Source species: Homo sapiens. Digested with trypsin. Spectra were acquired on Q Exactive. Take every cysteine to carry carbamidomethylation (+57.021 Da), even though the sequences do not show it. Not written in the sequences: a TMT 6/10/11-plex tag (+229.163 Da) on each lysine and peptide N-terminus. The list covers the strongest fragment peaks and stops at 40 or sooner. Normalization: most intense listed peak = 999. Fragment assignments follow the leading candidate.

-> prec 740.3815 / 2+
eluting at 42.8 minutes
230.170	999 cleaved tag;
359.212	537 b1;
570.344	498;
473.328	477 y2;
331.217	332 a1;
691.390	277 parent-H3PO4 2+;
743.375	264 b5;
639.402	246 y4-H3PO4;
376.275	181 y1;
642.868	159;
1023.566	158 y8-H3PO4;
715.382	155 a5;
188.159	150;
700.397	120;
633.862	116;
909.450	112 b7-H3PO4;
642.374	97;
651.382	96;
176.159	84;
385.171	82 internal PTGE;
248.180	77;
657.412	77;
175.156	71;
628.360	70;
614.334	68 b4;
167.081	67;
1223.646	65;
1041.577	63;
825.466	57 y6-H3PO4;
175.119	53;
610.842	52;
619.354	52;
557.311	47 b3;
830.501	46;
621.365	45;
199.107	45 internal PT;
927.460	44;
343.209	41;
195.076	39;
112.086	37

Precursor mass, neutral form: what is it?
1478.748 Da; that is (m/z − 1.00728) times 2.

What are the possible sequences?
* EPTGEPS(+79.97)PK (confidence 0.99)

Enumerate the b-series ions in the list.
b1, b3, b4 and b5.

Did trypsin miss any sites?
There are none.